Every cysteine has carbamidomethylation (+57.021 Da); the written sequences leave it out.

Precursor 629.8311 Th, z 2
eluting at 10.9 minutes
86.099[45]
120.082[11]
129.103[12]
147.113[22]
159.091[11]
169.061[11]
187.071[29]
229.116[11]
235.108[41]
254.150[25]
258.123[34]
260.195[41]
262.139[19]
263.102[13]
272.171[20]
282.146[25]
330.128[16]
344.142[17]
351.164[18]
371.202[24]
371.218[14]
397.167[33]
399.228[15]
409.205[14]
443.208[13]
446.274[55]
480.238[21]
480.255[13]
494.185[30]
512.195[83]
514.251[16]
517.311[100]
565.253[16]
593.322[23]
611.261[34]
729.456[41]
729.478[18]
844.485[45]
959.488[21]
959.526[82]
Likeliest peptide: EGLDDVIAWIK
Estimated probability: 99%
Other candidates: none in contention
Mods: none | Elemental formula: C58H91N13O18 | Cleavages seen: 8 of 10 | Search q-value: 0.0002 | Protein match: Urease accessory protein UreG (ureG, Q09066) | Position in protein: 182-192 | Measured neutral mass: 1257.648 Da | Order not shown by the fragments: E1-G2, V6-I7
Ion assignments:
86.099[45] = L/I immonium
120.082[11] = n/a
129.103[12] = y1-H2O+
147.113[22] = y1+
159.091[11] = W immonium
169.061[11] = b2-H2O+
187.071[29] = b2+
229.116[11] = int. LD
235.108[41] = n/a
254.150[25] = n/a
258.123[34] = int. AW
260.195[41] = y2+
262.139[19] = n/a
263.102[13] = n/a
272.171[20] = n/a
282.146[25] = b3-H2O+
330.128[16] = int. DDV
344.142[17] = int. LDD
351.164[18] = n/a
371.202[24] = n/a
371.218[14] = n/a
397.167[33] = b4-H2O+
399.228[15] = n/a
409.205[14] = n/a
443.208[13] = n/a
446.274[55] = y3+
480.238[21] = n/a
480.255[13] = y8++
494.185[30] = n/a
512.195[83] = b5-H2O+
514.251[16] = n/a
517.311[100] = y4+
565.253[16] = n/a
593.322[23] = n/a
611.261[34] = b6-H2O+
729.456[41] = y6+
729.478[18] = n/a
844.485[45] = y7+
959.488[21] = n/a
959.526[82] = y8+

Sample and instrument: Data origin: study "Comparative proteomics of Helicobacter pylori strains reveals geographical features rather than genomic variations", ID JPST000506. Sample details: organism: Helicobacter pylori. Proteins were cut into peptides with trypsin.